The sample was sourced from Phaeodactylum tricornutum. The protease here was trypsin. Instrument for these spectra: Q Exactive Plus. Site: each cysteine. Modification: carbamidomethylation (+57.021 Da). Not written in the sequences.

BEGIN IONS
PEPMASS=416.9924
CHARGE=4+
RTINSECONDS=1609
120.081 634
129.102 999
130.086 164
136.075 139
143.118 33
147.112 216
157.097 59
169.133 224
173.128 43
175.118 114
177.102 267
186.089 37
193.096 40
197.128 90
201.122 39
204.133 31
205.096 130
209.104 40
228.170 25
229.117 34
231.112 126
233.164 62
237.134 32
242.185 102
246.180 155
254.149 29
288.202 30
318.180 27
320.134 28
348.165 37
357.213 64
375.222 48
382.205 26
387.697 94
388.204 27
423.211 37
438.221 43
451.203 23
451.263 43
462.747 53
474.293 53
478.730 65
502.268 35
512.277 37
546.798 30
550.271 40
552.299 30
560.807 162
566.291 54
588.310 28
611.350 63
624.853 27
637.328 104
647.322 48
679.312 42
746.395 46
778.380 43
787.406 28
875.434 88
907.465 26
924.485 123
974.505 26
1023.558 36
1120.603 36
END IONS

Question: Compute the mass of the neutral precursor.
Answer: Neutral mass = 4 × (m/z − 1.00728) = 1663.940 Da.

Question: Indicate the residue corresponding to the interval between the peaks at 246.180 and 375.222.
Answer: A residue mass of 129.043, that of glutamate (E), matches the observed gap of 129.042.

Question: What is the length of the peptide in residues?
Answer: It has 15 residues.

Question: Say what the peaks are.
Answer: 129.102 a2; 120.081 imm F; 177.102 GF-CO internal; 169.133 PV-CO internal; 147.112 y1; 130.086 y1-NH3; 560.807 y10(2+); 246.180 y2; 205.096 GF internal; 924.485 y8; 242.185 LK internal; 197.128 PV internal; 357.213 y3-H2O; 611.350 y5; 157.097 b2; 462.747 y8(2+); 474.293 y4; 647.322 PVGQQH internal; 375.222 y3; 201.122 VE-CO internal; 512.277 y9(2+); 1023.558 y9; 1120.603 y10; 229.117 VE internal; 237.134 HV internal; 552.299 y10-NH3(2+); 254.149 PVG internal; 624.853 y11(2+); 318.180 GFL internal; 382.205 PVGQ internal; 907.465 y8-NH3; 228.170 y2-H2O; 451.203 GQQH internal

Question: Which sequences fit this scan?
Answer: VGFLKPVGQQHVEVK
Confidence: high

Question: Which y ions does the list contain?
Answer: y1, y2, y3, y4, y5, y8, y9, y10 and y11.

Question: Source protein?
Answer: DRTGG domain-containing protein (PHATRDRAFT_50625, B7GER1), residues 108 to 122.

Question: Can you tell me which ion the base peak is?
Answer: The identity of the m/z 129.102 peak is a2: the first 2 residues (VG), charge 1+, minus CO.

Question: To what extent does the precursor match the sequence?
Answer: The calculated m/z comes out at 416.9925, for an error of -0.3 ppm.